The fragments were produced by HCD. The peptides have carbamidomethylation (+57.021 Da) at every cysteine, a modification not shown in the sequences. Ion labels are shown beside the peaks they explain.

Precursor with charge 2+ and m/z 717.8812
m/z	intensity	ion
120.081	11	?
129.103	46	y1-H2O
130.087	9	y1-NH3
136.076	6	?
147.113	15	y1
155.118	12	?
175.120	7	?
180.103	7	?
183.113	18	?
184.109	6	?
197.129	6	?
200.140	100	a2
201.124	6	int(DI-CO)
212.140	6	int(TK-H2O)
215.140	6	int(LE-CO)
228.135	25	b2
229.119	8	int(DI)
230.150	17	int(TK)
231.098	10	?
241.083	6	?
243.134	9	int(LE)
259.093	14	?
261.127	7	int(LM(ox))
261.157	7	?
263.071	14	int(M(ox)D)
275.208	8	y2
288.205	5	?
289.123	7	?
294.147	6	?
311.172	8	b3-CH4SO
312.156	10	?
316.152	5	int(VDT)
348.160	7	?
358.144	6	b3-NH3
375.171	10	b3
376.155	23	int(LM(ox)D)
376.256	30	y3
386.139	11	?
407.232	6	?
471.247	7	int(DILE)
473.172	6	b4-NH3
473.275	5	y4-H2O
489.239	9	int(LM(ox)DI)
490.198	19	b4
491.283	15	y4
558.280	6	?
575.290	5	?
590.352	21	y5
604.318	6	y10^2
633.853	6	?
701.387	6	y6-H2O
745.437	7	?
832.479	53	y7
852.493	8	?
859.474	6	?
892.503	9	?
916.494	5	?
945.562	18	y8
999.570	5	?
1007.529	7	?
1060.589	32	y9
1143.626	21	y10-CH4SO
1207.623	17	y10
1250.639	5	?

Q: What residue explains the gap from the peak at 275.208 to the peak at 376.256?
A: The gap comes to 101.048. The residue that fits is threonine (T), residue mass 101.048.

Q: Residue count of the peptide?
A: Its length is 12 residues.

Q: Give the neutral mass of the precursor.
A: The m/z less the proton mass (1.00728), all multiplied by 2, is 1433.748 Da.

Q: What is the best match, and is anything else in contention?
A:
1) NLM(ox)DILEVDTKK	99%

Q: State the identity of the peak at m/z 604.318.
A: The ion y10^2 gives the peak at m/z 604.318; it corresponds to the last 10 residues (MDILEVDTKK), charge 2+.

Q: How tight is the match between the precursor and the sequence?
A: That is an error of +3.0 ppm, since the calculated m/z is 717.8791.

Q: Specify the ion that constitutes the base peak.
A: The peak at m/z 200.140 is a2: the first 2 residues (NL), charge 1+, minus CO.

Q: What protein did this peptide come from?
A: Delta(24)-sterol reductase (DHCR24, Q15392), residues 117 to 128.